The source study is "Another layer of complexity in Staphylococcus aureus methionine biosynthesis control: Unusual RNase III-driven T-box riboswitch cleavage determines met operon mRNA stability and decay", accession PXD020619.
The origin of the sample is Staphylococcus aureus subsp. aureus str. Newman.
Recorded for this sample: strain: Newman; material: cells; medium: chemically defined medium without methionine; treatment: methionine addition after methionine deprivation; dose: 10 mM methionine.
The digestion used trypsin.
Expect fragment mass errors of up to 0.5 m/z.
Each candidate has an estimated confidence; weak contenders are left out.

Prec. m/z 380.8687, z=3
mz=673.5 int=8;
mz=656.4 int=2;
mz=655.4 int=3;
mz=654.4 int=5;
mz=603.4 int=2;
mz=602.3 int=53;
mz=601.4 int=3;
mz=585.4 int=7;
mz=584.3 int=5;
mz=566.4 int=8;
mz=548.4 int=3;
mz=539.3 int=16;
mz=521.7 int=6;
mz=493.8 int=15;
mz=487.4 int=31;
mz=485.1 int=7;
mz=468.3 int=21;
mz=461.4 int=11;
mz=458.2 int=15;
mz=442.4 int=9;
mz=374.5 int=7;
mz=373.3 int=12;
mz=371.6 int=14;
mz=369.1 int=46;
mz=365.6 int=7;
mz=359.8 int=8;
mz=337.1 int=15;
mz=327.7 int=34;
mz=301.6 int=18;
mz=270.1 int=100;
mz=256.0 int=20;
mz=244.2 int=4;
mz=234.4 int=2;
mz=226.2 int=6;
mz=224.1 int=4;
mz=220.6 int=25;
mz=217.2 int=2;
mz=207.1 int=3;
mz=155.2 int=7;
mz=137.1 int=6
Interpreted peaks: y(1) 155.2; b(2)-NH3 207.1; b(2) 224.1; y(2) 226.2; y(4)++ 244.2; b(5)++ 270.1; y(5)++ 301.6; b(6)++ 327.7; y(6)++ 337.1; y(3) 373.3; b(8)++ 458.2; b(4) 468.3; y(4) 487.4; b(9)++ 493.8; b(5) 539.3; y(5)-H2O 584.3; y(5) 602.3; y(5) isotope 603.4; b(6) 654.4; y(6) 673.5
Assignment: GR(+10.01)PFADNFAK(+8.01) [99%]
Modified residues: a heavy SILAC label on R2 and a heavy SILAC label on K10; Chemical formula: C39[13C]12H75N9[15N]6O14; Mass error: +0.0 ppm; Explained intensity: 65%; Protein: 3-isopropylmalate dehydratase large subunit (leuC, A6QIQ5); Location: 244-253; Organism: Staphylococcus aureus; Observed mass: 1139.584 Da; Stretches of unproven order: G1-R2, P3-F4